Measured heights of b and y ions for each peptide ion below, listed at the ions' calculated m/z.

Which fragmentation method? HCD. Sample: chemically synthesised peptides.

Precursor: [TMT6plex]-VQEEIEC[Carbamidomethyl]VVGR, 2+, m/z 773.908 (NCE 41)
175.119 <63> y1, 232.140 <22> y2, 329.239 <60> b1, 331.209 <18> y3, 430.277 <14> y4, 457.297 <34> b2, 586.340 <39> b3, 590.308 <40> y5, 715.382 <100> b4, 719.350 <12> y6
828.466 <38> b5, 832.435 <22> y7, 957.509 <51> b6, 961.477 <17> y8, 1090.520 <18> y9, 1117.540 <19> b7, 1216.608 <3> b8, 1218.578 <16> y10

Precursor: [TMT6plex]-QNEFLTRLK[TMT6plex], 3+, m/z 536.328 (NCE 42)
120.081 <59> imm(F), 323.234 <6> y3++, 358.229 <32> b1, 373.758 <7> y4++, 376.276 <71> y1, 430.300 <5> y5++, 472.272 <41> b2, 489.360 <64> y2, 503.834 <35> y6++, 559.811 <19> b7++
568.355 <6> y7++, 601.314 <100> b3, 616.353 <3> b8++, 625.377 <35> y8++, 645.461 <2> y3, 746.509 <4> y4, 748.383 <50> b4, 859.593 <3> y5, 861.467 <14> b5, 962.514 <5> b6
1006.661 <3> y6, 1249.747 <5> y8

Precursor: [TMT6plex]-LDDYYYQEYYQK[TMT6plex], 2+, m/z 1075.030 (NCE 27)
376.276 <40> y1, 458.281 <40> b2, 504.334 <20> y2, 573.308 <100> b3, 667.398 <20> y3, 736.371 <20> b4, 830.461 <20> y4, 899.435 <20> b5, 1062.498 <20> b6, 1576.752 <20> y9

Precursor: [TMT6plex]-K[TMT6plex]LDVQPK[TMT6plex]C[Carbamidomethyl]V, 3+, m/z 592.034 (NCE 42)
278.117 <4> y2, 294.218 <6> b1++, 350.760 <3> b2++, 366.717 <1> y4++, 408.273 <100> b3++, 457.807 <9> b4++, 521.837 <19> b5++, 570.363 <2> b6++, 587.428 <5> b1, 635.375 <6> y3
700.512 <1> b2, 732.428 <34> y4, 815.539 <14> b3, 860.486 <3> y5, 914.608 <4> b4, 959.555 <4> y6, 1042.666 <7> b5, 1074.582 <1> y7, 1187.666 <1> y8

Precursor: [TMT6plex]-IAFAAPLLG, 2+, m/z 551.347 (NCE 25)
189.123 <21> y2, 302.207 <2> y3, 399.260 <22> y4, 632.397 <11> b4, 703.434 <100> b5, 913.571 <91> b7

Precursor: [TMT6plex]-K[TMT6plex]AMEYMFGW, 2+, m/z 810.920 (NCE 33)
205.097 <14> y1, 262.119 <15> y2, 409.187 <6> y3, 459.778 <34> b4++, 540.228 <1> y4, 541.309 <66> b5++, 587.428 <4> b1, 606.830 <100> b6++, 658.465 <3> b2, 680.364 <45> b7++
708.875 <37> b8++, 789.506 <5> b3, 918.548 <10> b4, 1081.612 <13> b5, 1212.652 <13> b6, 1359.721 <3> b7, 1416.742 <3> b8